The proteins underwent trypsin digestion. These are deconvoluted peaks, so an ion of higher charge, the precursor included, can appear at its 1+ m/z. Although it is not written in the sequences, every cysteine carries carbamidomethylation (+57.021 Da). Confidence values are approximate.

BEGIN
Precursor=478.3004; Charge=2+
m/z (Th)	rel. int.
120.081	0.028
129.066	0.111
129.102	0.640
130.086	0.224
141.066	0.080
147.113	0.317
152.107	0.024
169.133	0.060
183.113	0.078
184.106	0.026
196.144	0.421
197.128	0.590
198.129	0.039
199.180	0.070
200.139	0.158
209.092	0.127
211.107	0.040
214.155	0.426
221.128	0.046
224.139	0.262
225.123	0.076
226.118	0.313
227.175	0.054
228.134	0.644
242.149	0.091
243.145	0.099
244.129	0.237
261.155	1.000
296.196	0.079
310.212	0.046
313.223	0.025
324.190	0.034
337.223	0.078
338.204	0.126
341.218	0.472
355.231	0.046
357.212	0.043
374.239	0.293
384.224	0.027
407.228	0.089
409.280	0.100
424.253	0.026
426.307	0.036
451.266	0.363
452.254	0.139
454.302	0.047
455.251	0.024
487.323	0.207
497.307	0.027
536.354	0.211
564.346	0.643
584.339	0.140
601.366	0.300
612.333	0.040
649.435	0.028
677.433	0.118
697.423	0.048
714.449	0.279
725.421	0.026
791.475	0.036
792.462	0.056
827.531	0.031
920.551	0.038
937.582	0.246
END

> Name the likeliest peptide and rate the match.
QLLNLINK, probability 0.99

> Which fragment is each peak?
261.155 = y2, 228.134 = LN internal, 564.346 = b5-H2O, 129.102 = y1-H2O, 341.218 = LLN internal, 214.155 = a2, 451.266 = b4-H2O, 147.113 = y1, 601.366 = y5, 374.239 = y3, 714.449 = y6, 224.139 = b2-H2O, 244.129 = y2-NH3, 130.086 = y1-NH3, 487.323 = y4, 200.139 = LN-CO internal, 584.339 = y5-NH3, 452.254 = b4-NH3, 338.204 = b3-NH3, 677.433 = b6-H2O, 243.145 = y2-H2O, 242.149 = b2, 337.223 = b3-H2O, 225.123 = b2-NH3, 199.180 = LL-CO internal, 792.462 = b7-NH3, 227.175 = LL internal, 697.423 = y6-NH3, 454.302 = LLNL internal, 355.231 = b3, 357.212 = y3-NH3, 791.475 = b7-H2O, 827.531 = y7

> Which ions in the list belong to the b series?
b2 and b3.

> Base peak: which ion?
Peak m/z 261.155 -> y2: the last 2 residues (NK), charge 1+.

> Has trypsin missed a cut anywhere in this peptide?
Zero.

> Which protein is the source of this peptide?
Methionine aminopeptidase 2 (LOC126911968, A0A9R0E1T7, Spodoptera frugiperda), residues 393 to 400; number of other genes with the same peptide: 2.